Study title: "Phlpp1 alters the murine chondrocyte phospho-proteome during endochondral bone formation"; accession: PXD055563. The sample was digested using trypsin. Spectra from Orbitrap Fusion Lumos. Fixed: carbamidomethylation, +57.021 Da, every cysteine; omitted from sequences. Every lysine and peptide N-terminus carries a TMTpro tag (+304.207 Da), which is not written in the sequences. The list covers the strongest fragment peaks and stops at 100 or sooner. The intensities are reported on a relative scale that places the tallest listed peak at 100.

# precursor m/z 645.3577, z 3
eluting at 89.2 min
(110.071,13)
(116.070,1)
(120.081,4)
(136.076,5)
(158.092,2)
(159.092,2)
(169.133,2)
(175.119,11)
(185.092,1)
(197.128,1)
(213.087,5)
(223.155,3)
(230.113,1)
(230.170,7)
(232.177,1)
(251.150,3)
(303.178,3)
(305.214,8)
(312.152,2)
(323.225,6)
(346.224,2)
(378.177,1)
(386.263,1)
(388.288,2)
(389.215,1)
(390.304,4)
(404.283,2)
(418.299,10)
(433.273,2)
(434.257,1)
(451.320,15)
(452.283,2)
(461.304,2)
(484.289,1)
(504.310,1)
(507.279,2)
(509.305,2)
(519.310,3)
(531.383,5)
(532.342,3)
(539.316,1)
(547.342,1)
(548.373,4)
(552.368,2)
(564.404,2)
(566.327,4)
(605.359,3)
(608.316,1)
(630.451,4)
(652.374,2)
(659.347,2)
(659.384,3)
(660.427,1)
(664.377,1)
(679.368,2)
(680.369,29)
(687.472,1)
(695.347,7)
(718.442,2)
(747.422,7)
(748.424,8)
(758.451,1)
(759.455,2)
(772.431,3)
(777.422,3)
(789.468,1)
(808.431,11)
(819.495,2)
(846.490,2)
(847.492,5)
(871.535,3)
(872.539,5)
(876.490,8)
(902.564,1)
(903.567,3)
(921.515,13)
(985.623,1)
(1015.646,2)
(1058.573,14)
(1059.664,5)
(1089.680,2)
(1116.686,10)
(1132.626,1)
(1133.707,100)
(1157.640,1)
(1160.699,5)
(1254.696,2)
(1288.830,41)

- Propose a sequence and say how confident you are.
  FGGNPVHLISNVYGR
Chance of being right: 0.99

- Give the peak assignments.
  110.071: imm H
120.081: imm F
136.076: imm Y
158.092: y1-NH3+
175.119: y1+
305.214: whole tag
378.177: y3-NH3+
452.283: b1+
507.279: b7++
509.305: b2+
566.327: b3+
608.316: y5+
652.374: a4+
680.369: b4+
695.347: y6+
777.422: b5+
808.431: y7+
876.490: b6+
921.515: y8+
1058.573: y9+
1157.640: y10+
1254.696: y11+
Likely co-fragmented peptide: ILVGTNLVR (2+, m/z 644.92): b2+ 531.383, b3+ 630.451, y6+ 659.384, b4+ 687.472, y7+ 758.451, y8+ 871.535, b6+ 902.564, b7+ 1015.646